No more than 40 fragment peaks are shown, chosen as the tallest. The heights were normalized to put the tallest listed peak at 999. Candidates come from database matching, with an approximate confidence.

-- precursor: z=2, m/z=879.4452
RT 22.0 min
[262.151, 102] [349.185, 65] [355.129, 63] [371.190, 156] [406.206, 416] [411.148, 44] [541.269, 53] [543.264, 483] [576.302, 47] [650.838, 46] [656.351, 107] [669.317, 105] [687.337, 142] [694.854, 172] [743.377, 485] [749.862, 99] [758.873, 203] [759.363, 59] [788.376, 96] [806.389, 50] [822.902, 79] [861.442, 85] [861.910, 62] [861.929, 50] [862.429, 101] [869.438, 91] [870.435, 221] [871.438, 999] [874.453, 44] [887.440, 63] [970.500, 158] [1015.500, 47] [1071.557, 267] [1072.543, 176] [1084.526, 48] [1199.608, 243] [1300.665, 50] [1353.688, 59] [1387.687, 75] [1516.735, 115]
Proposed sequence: LQESTQTVQSLHGSSR [firm]
Modifications: none | Chemical formula: C71H120N24O28 | Calculated monoisotopic mass: 1756.8704 Da | Precursor error: +3.1 ppm | Intensity explained: 83% | Protein match: Serine/threonine-protein kinase MRCK beta (CDC42BPB, Q9Y5S2) | Organism: Homo sapiens | Stretches of unproven order: S15-R16
Assignments:
y2 +SR: 262.151
y3 +S: 349.185
y4 +G: 406.206
y5 +H: 543.264
y6 +L: 656.351
y7 +S: 743.377
y8 +Q: 871.438
y9 +V: 970.500
y10 +T: 1071.557
y11 +Q: 1199.608
y12 +T: 1300.665
y12++: 650.838
y13 +S: 1387.687
y14 +E: 1516.735
y14++: 758.873
y15++ +Q: 822.902
b3 +LQE: 371.190
b6 +STQ: 687.337
b7 +T: 788.376
b8 +V: 887.440
b9 +Q: 1015.500
y14-H2O++: 749.862
b5-H2O: 541.269
b6-H2O: 669.317
b8-H2O: 869.438
b10-H2O: 1084.526
parent-H2O++: 870.435

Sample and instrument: The origin of the sample is Homo sapiens. The protease here was trypsin. Measurements were performed with timsTOF Pro as the instrument.